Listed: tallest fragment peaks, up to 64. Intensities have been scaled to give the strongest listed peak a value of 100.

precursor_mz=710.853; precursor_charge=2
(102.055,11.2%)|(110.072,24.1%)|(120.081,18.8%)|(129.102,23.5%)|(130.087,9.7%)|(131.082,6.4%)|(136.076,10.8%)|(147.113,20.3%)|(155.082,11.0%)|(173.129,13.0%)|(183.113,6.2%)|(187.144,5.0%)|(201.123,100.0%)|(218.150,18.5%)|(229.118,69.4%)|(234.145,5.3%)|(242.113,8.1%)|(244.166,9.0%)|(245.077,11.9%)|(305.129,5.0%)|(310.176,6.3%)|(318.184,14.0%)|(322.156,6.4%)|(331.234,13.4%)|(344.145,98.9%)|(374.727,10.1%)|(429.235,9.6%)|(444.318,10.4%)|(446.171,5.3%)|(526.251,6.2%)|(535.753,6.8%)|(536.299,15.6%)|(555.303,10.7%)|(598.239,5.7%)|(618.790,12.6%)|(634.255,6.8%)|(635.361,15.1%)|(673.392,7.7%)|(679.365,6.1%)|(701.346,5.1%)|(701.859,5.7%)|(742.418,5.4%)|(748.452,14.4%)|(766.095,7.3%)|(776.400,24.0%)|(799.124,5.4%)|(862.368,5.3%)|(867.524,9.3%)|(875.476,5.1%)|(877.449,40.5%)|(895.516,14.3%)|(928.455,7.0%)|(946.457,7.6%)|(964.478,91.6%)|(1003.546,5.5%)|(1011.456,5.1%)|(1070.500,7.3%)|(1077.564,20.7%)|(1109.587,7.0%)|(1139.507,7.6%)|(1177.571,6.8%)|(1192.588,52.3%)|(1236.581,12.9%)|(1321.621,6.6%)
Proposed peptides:
- VEDLSTCNDLIAK (prob. 0.99)
Formula: C59H101N15O23S | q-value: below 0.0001 | Source protein: Oxysterol-binding protein 1 (Osbp, Q3B7Z2) | Observed mass: 1419.691 Da
Peaks accounted for:
102.055 Imm-E
129.102 y1-H2O
130.087 y1-NH3
147.113 y1
201.123 a2
218.150 y2
229.118 b2
245.077 int(ED)
331.234 y3
344.145 b3
444.318 y4
446.171 int(CNDL)
526.251 b5-H2O
673.392 y6
776.400 y7
862.368 b8
877.449 y8
946.457 y9-H2O
964.478 y9
1077.564 y10
1192.588 y11
1321.621 y12

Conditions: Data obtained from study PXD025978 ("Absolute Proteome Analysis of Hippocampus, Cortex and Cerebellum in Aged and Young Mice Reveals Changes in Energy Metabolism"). Source organism: Mus musculus. Experimental condition: strain: C57BL/10J; extract: SDS lysate, MED FASP LysC and trypsin digest. Digestion was done with trypsin. Peptides were fragmented with HCD and the spectra were recorded on Q Exactive HF.